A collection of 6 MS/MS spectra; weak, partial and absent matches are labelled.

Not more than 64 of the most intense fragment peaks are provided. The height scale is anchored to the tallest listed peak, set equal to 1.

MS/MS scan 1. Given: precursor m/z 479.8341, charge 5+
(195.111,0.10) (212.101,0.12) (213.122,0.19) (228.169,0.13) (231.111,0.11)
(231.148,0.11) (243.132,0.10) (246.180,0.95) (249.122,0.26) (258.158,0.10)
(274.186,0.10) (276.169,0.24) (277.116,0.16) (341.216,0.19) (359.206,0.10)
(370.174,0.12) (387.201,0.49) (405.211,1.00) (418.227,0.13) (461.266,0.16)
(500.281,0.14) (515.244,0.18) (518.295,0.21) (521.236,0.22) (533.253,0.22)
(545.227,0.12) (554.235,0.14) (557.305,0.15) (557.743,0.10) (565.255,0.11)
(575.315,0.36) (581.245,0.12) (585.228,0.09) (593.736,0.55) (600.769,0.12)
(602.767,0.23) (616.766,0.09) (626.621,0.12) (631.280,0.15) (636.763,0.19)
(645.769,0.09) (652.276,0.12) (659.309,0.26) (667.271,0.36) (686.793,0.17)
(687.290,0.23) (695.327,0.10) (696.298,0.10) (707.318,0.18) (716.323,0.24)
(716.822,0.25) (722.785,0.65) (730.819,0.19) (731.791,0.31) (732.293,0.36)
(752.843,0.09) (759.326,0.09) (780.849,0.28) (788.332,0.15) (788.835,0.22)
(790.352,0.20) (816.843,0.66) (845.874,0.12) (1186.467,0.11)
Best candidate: KFELGLEFPNLPYYIDGDVK, carrying a calcium ion in place of two protons (+37.947 Da) at an undetermined site
Chance of being right: 40%
Fragment ions:
228.169 → y2-H2O+
246.180 → y2+
258.158 → b2-H2O+
276.169 → b2+
387.201 → b3-H2O+
405.211 → b3+
418.227 → y4+
500.281 → b4-H2O+
518.295 → b4+
545.227 → y9-H2O++
554.235 → y9++
557.305 → b5-H2O+
575.315 → b5+
707.318 → y12-H2O++
716.323 → y12++
716.822 → y12++ isotope
780.849 → y13-H2O++

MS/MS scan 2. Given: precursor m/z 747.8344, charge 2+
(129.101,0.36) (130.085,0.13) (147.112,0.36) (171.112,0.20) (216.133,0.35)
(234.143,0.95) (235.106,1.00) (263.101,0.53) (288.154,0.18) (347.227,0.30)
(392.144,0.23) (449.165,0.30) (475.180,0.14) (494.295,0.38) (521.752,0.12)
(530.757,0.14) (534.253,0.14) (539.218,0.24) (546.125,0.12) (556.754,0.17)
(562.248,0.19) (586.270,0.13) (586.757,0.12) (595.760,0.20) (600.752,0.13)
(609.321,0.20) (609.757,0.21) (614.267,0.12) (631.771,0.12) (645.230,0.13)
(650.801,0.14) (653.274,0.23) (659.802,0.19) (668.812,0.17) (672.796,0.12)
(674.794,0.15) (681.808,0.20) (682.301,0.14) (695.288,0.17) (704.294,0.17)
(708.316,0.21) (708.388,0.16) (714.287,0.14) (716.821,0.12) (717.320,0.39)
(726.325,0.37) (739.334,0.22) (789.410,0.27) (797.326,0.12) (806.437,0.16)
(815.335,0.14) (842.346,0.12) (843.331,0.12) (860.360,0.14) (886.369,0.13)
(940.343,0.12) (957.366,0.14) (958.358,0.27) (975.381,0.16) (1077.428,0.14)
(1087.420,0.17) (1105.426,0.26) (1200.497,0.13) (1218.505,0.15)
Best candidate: DFETLKVDFLSK and an iron(III) ion in place of three protons (+52.911 Da), position not fixed by the fragments
Chance of being right: 90%
Fragment ions:
129.101 → y1-H2O+
130.085 → y1-NH3+
147.112 → y1+
216.133 → y2-H2O+
234.143 → y2+
235.106 → a2+
263.101 → b2+
347.227 → y3+
494.295 → y4+
609.321 → y5+
681.808 → y11-NH3++
708.388 → y6+

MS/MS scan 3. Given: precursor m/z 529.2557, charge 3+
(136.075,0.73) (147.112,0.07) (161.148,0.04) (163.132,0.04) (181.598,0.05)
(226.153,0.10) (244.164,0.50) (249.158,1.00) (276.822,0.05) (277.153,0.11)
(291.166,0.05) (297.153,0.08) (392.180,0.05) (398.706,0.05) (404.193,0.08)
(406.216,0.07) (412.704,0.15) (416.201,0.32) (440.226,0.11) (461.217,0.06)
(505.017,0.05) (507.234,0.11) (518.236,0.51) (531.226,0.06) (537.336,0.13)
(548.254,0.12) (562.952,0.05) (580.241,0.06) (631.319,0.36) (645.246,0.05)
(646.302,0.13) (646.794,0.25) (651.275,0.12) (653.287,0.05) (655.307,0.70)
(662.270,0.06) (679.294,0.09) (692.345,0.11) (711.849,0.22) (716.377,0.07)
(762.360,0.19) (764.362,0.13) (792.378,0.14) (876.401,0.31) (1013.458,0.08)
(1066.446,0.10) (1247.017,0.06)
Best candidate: YIAD[-18.0106]KHNMLGGC[+57.0215]PK
Chance of being right: 85%
Fragment ions:
136.075 → imm. Y
147.112 → y1+
226.153 → y2-H2O+
244.164 → y2+
249.158 → a2+
277.153 → b2+
297.153 → int. AD[-18.0106]K
404.193 → y3+
412.704 → b7++
461.217 → y4+
507.234 → y9++
518.236 → y5+
631.319 → y6+
646.302 → y12-H2O++
646.794 → y12-NH3++
655.307 → y12++
692.345 → b6-H2O+
711.849 → y13++
762.360 → y7+
876.401 → y8+
1013.458 → y9+

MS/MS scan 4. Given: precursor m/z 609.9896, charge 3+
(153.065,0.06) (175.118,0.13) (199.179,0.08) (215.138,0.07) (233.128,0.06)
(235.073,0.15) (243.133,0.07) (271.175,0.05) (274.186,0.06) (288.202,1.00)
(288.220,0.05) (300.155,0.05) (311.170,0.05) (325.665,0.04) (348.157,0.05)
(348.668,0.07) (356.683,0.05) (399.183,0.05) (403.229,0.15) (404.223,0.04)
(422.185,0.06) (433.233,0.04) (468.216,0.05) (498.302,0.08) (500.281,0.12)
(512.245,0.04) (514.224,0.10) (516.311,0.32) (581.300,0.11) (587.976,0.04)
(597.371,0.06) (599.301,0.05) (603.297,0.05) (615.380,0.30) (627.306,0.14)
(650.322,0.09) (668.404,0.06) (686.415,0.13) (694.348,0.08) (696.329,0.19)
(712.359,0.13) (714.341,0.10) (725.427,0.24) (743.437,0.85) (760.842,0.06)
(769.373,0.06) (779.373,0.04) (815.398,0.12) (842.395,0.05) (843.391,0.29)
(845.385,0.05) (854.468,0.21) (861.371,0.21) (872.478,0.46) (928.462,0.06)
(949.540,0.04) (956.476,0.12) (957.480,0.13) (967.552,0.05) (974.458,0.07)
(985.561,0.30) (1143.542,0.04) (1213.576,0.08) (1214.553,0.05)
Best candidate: none found

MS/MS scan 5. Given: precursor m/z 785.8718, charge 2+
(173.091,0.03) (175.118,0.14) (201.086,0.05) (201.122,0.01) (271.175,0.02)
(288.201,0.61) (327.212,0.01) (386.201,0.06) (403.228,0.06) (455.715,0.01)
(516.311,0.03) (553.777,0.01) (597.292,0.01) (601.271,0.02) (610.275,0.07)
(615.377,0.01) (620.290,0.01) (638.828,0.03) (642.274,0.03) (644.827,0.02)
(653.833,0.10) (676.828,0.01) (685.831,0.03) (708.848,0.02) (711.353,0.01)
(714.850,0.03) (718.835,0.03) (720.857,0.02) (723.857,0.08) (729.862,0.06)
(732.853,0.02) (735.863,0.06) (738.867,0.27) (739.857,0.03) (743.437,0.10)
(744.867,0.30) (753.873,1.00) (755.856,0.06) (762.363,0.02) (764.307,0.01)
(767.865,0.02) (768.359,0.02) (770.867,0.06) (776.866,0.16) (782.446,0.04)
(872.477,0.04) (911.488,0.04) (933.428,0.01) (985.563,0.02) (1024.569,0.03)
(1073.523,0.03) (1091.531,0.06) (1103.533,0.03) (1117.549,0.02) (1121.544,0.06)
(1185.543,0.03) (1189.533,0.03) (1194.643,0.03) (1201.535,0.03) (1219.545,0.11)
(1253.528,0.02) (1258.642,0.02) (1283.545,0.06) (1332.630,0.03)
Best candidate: AEISM[+15.9949]LEGAVLDIR with a calcium ion in place of two protons (+37.947 Da); the site is not settled
Chance of being right: 90%
Fragment ions:
173.091 → a2+
175.118 → y1+
201.086 → b2+
271.175 → y2-NH3+
288.201 → y2+
386.201 → y3-NH3+
403.228 → y3+
455.715 → y8++
516.311 → y4+
615.377 → y5+
620.290 → y11-H2O++
653.833 → y12-CH4SO++
676.828 → y12-H2O++
685.831 → y12++
743.437 → y7+
753.873 → precursor-CH4SO++
764.307 → b7-CH4SO+
776.866 → precursor-H2O++
1219.545 → b12-CH4SO+
1283.545 → b12+
1332.630 → b13-CH4SO+

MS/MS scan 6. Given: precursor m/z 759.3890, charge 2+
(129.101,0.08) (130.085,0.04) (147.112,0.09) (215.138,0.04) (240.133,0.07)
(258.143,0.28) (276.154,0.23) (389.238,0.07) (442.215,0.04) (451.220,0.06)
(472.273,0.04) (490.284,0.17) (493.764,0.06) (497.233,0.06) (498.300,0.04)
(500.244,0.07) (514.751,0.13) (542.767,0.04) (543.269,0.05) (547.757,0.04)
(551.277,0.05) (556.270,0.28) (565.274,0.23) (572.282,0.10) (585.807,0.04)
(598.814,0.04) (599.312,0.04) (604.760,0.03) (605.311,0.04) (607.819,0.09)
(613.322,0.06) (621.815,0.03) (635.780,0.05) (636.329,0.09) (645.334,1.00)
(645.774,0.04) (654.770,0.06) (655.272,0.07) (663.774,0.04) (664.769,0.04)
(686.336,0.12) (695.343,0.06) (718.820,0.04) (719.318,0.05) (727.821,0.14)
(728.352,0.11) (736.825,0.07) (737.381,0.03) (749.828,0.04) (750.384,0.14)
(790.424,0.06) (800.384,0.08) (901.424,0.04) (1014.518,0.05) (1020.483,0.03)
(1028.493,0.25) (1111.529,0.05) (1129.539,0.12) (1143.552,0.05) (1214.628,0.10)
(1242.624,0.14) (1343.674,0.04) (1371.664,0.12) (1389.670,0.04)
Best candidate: LDLRDDK[+57.0215]DTIEK
Chance of being right: 90%
Fragment ions:
129.101 → y1-H2O+
130.085 → y1-NH3+
147.112 → y1+
215.138 → int. TI
258.143 → y2-H2O+
276.154 → y2+
389.238 → y3+
472.273 → y4-H2O+
490.284 → y4+
498.300 → b4+
500.244 → int. DLRD
514.751 → b8++
556.270 → b9-H2O++
565.274 → b9++
605.311 → y5+
613.322 → b5+
621.815 → b10++
636.329 → y10-H2O++
645.334 → y10++
686.336 → b11++
728.352 → b6+
750.384 → precursor-H2O++
790.424 → y6+
1020.483 → y8+
1028.493 → b8+
1111.529 → b9-H2O+
1129.539 → b9+
1214.628 → a10+
1242.624 → b10+
1343.674 → a11+
1371.664 → b11+

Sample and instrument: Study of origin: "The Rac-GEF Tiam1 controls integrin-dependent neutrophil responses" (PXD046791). The specimen is from Mus musculus. Sample details: material: neutrophils; treatment: fMLP; bait GST-Rac1-G15A; extract: GST-Rac1-G15A pull-down, high-pH reversed-phase fractions. Digestion enzyme: trypsin. Fragmentation by HCD; spectra measured on Orbitrap Fusion Lumos.